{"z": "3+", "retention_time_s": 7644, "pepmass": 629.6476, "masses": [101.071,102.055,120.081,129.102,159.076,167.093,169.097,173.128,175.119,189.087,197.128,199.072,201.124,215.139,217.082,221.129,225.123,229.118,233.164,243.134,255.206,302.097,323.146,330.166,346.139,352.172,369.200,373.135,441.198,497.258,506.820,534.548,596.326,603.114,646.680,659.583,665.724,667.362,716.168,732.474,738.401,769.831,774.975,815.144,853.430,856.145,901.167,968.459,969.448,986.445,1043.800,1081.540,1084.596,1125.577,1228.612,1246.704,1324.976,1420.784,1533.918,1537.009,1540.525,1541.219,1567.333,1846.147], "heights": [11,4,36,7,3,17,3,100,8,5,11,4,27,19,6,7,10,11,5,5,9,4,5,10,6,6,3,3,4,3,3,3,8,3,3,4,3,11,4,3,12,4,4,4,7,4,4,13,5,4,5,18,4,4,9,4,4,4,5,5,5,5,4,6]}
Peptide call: TVELDTFLDDAAVQH[+57.0215]R
Estimated confidence: highly likely
Molecular formula: C81H127N23O29; Calculated monoisotopic mass: 1885.9170 Da; Precursor error: +2.1 ppm; Explained intensity: 66%; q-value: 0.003; Protein's organism: Mytilus galloprovincialis; Measured neutral mass: 1885.921 Da; Stretches of unproven order: T1-V2, L4-T6
Ions assigned: 101.071 (Imm-Q), 102.055 (Imm-E), 120.081 (Imm-F), 173.128 (a2), 175.119 (y1), 189.087 (DT-28 internal), 199.072 (DT-18 internal), 201.124 (b2), 215.139 (EL-28 internal), 217.082 (DT internal), 225.123 (EL-18 internal), 229.118 (VE internal), 243.134 (EL internal), 302.097 (DDA internal), 323.146 (QH[+57.0215] internal), 330.166 (b3), 352.172 (y2-17), 369.200 (y2), 373.135 (DDAA internal), 497.258 (y3), 596.326 (y4), 667.362 (y5), 738.401 (y6), 853.430 (y7), 968.459 (y8), 1081.540 (y9), 1228.612 (y10)

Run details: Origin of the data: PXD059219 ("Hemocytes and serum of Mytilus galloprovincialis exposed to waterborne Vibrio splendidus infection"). Organism(s): Mytilus galloprovincialis. Hemolymph pools centrifuged into hemocytes and serum; urea/thiourea/CHAPS lysis, acetone precipitation, TCEP/IAA, trypsin digestion; TMT-10plex labelling (5 control, 5 infected), high-pH reversed-phase fractionation into 8 fractions; nanoLC-MS/MS on LTQ-Orbitrap Elite. Protease for the digest: trypsin. The instrument in this experiment was LTQ Orbitrap Elite.